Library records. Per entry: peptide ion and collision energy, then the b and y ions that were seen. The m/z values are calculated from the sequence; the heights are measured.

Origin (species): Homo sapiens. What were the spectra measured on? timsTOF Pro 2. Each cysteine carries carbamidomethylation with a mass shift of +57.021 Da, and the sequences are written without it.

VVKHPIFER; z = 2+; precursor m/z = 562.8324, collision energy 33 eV
304.162,23 y2
327.239,21 b3
451.230,20 y3
464.298,25 b4
564.314,49 y4
661.367,100 y5
798.426,19 y6
926.521,24 y7
1025.589,16 y8

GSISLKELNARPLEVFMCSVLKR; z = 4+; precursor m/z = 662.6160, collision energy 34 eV
416.298,64 y3
447.238,59 y7^2+
570.307,92 y9^2+
602.398,100 y5
715.398,67 b7
754.925,9 b14^2+
762.429,76 y6
804.459,62 b15^2+
877.994,70 b16^2+

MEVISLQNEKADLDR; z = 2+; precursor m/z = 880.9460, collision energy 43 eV
360.159,92 b3
403.230,98 y3
473.243,100 b4
589.294,77 y5
801.417,60 b7
846.432,44 y7
960.474,26 y8
1044.503,69 b9
1088.533,29 y9
1201.617,57 y10
1288.649,83 y11
1358.662,48 b12
1401.733,21 y12
1586.773,21 b14

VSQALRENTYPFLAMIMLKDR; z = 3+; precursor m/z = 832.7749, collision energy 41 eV
531.325,39 y4
662.365,100 y5
667.870,81 y11^2+
703.857,65 b12^2+
760.399,7 b13^2+
775.449,62 y6
906.490,82 y7
921.468,94 y15^2+
977.527,49 y8
999.519,58 y16^2+
999.522,54 b9
1090.611,54 y9
1162.585,8 b10
1237.680,25 y10
1334.732,26 y11

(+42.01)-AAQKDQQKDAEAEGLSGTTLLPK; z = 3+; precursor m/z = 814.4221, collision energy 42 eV
244.166,50 y2
313.151,48 b3
357.250,18 y3
470.334,32 y4
528.259,35 b9^2+
556.273,40 b5
571.381,35 y5
628.299,100 b11^2+
663.818,45 b12^2+
672.429,19 y6
684.331,29 b6
728.339,46 b13^2+
729.451,24 y7
756.850,40 b14^2+
812.390,31 b7
813.392,61 b15^2+
815.438,37 y16^2+
816.483,51 y8
856.908,26 b16^2+
879.468,47 y17^2+
885.419,22 b17^2+
929.567,19 y9
940.485,17 b8
943.497,30 y18^2+
986.588,36 y10
1001.010,26 y19^2+
1043.008,44 b20^2+
1055.512,37 b9
1065.058,21 y20^2+
1099.550,32 b21^2+
1115.631,24 y11
1126.549,11 b10
1129.087,31 y21^2+
1186.668,14 y12
1315.710,17 y13
1326.628,23 b12
1386.747,13 y14